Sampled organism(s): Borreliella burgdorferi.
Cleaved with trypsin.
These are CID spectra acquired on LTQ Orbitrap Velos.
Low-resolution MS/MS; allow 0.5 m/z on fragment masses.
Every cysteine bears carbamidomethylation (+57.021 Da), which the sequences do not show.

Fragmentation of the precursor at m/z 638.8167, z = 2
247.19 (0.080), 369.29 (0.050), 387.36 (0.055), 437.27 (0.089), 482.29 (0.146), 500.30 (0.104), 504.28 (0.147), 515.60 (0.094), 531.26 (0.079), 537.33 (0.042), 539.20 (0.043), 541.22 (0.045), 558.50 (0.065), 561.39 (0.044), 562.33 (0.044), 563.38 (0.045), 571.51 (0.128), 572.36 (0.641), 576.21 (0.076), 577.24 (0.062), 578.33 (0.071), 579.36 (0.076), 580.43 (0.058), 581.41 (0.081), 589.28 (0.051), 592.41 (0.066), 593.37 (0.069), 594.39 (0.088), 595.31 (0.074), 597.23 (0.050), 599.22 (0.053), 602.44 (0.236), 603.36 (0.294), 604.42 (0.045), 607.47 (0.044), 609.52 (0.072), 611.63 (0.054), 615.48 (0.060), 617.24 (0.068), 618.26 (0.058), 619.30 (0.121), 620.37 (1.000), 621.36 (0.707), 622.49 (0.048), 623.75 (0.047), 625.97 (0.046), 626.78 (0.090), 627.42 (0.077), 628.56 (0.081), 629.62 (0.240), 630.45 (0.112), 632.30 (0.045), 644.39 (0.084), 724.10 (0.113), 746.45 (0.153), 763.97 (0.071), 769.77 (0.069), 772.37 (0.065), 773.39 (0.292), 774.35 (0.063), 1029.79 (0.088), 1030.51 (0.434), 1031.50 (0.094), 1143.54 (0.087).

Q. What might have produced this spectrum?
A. WVNMIESGIID [98%]

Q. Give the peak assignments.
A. y2 at 247.19, y5 at 504.28, b4 at 531.26, b5 at 644.39, y7 at 746.45, b6 at 773.39, b6 isotope at 774.35, b9 at 1030.51, b9 isotope at 1031.50, b10 at 1143.54

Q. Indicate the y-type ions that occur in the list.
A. y2, y5 and y7.

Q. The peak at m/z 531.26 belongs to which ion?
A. It is b4 at m/z 531.26: the first 4 residues (WVNM), charge 1+.